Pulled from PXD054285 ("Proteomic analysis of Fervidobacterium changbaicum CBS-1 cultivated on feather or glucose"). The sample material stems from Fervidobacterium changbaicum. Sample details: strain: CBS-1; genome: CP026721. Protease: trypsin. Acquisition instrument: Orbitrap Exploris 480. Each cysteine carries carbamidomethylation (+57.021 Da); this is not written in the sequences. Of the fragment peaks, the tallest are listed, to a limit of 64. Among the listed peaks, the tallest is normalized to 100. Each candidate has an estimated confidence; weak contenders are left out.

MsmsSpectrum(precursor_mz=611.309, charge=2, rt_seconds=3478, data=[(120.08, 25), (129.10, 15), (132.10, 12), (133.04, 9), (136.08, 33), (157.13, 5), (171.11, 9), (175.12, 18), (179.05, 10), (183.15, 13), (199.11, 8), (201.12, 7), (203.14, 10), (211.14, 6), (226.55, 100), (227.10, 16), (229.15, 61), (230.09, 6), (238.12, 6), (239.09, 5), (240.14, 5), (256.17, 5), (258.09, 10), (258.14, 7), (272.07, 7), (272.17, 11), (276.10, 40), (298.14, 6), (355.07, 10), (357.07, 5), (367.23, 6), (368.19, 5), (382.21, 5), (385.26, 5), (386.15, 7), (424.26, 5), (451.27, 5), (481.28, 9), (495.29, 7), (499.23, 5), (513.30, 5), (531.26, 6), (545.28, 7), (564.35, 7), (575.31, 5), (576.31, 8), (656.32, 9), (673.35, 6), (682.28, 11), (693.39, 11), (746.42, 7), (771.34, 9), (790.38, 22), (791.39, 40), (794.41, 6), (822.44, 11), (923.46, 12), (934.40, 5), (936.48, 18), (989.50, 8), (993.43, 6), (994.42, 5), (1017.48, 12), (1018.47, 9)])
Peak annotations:
- 175.12: y(1) +R
- 451.27: y(3) +YL
- 564.35: y(4) +I
- 693.39: y(5) +E
- 822.44: y(6) +E
- 936.48: y(7) +N
- 771.34: b(7)
- 258.14: a(3)
- 136.08: Imm-Y
Hits:
1. GDINEEIYLR [0.90]
Elemental formula: C53H84N14O19
Calculated mass: 1220.6037 Da
Explained intensity: 15%
Cleavages seen: 6 of 9
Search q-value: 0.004
Protein's organism: Fervidobacterium changbaicum
Precursor neutral mass: 1220.603 Da
Order taken from the database: G1-I3, Y8-L9